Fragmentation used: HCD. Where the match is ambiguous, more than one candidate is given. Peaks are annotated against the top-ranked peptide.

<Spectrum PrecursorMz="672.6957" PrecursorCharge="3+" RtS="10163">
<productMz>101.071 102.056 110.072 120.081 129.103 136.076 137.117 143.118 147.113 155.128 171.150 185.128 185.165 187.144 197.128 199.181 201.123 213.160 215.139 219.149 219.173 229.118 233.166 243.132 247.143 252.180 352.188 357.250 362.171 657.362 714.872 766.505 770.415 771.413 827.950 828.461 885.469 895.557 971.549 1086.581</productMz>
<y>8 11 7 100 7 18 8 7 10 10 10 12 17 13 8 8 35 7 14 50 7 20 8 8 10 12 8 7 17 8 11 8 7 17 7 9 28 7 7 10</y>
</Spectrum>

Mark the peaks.
147.11: y1
357.25: y3
971.55: y8
1086.58: y9
657.36: y11 2+
714.87: y12 2+
771.41: y13 2+
827.95: y14 2+
885.47: y15 2+
247.14: b2
362.17: b3
129.10: y1-H2O
219.15: a2
201.12: int. DL-CO
215.14: int. EL-CO
229.12: int. DL
243.13: int. EL
101.07: immonium Q
102.06: immonium E
120.08: immonium F

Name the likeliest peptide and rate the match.
FVDLLDQVDSELREPLK
Assignment confidence: firm
Other contenders: n/a